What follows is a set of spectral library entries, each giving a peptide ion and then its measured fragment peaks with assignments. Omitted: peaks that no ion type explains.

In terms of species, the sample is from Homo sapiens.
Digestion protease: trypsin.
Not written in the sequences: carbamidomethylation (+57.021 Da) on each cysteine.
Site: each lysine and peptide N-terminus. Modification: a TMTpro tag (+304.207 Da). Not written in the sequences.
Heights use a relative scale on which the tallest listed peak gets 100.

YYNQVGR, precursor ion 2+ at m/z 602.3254
101.071 : 24% <Imm-Q>
112.087 : 26% <Imm-R-NH3>
136.076 : 59% <Imm-Y>
158.092 : 36% <y1-NH3>
175.119 : 100% <y1>
215.114 : 20% <y2-NH3>
232.141 : 20% <y2>
243.109 : 26% <internal-NQ>
278.113 : 20% <internal-YN>
305.215 : 12% <whole tag>
314.182 : 10% <y3-NH3>
331.209 : 15% <y3>
342.178 : 9% <internal-NQV>
406.172 : 22% <internal-YNQ>
440.282 : 13% <a1>
459.267 : 10% <y4>
468.278 : 56% <b1>
556.284 : 16% <y5-NH3>
573.311 : 10% <y5>
631.341 : 27% <b2>
736.374 : 16% <y6>
745.384 : 29% <b3>
845.449 : 7% <a4>
873.443 : 21% <b4>
ID confidence: 0.99

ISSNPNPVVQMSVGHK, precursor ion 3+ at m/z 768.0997
110.072 : 11% <Imm-H>
169.134 : 25% <internal-PV-CO>
184.108 : 10% <internal-NP-CO>
197.129 : 20% <internal-PV>
212.103 : 43% <internal-NP>
228.134 : 7% <internal-VQ>
296.197 : 8% <internal-PVV>
305.214 : 15% <whole tag>
390.303 : 10% <a1>
418.299 : 27% <b1>
451.320 : 48% <y1>
505.330 : 12% <b2>
574.352 : 8% <b3-H2O>
588.379 : 32% <y2>
592.362 : 14% <b3>
645.400 : 45% <y3>
678.411 : 9% <a4>
688.395 : 7% <b4-H2O>
706.406 : 100% <b4>
744.468 : 10% <y4>
803.459 : 10% <b5>
831.501 : 17% <y5>
889.506 : 10% <a6>
900.475 : 26% <b6-NH3>
917.501 : 69% <b6>
962.541 : 13% <y6>
997.527 : 6% <b7-NH3>
1014.554 : 18% <b7>
1096.596 : 9% <b8-NH3>
1113.622 : 9% <b8>
1189.669 : 10% <y8>
1385.789 : 7% <y10>
ID confidence: 0.99

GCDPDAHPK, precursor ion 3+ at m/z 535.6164
110.072 : 100% <Imm-H>
181.108 : 9% <internal-AH-CO>
185.092 : 2% <internal-DP-CO>
209.103 : 12% <internal-AH>
213.087 : 12% <internal-DP>
235.119 : 2% <internal-HP>
284.124 : 4% <internal-PDA>
305.214 : 10% <whole tag>
362.236 : 5% <b1>
421.183 : 4% <internal-PDAH>
451.320 : 19% <y1>
494.271 : 2% <a2>
522.267 : 5% <b2>
548.373 : 70% <y2>
637.294 : 47% <b3>
685.432 : 3% <y3>
849.373 : 27% <b5>
892.411 : 2% <a6>
920.411 : 9% <b6>
968.549 : 3% <y6>
ID confidence: 0.99

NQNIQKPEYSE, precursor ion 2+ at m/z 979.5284
199.108 : 9% <internal-PE-CO>
227.103 : 37% <internal-PE>
235.093 : 11% <y2>
305.214 : 89% <whole tag>
390.166 : 15% <internal-PEY>
391.262 : 14% <a1>
398.156 : 9% <y3>
419.257 : 63% <b1>
519.321 : 15% <a2>
530.362 : 10% <internal-KP>
547.316 : 35% <b2>
561.368 : 21% <internal-QK>
624.251 : 19% <y5>
633.364 : 17% <a3>
661.359 : 100% <b3>
746.448 : 38% <a4>
774.443 : 71% <b4>
874.507 : 12% <a5>
885.475 : 10% <b5-NH3>
902.502 : 73% <b5>
1056.553 : 27% <y6>
1167.586 : 9% <y7-NH3>
1306.809 : 35% <a6>
1317.785 : 15% <b6-NH3>
1334.803 : 73% <b6>
1560.899 : 23% <b8>
ID confidence: 0.99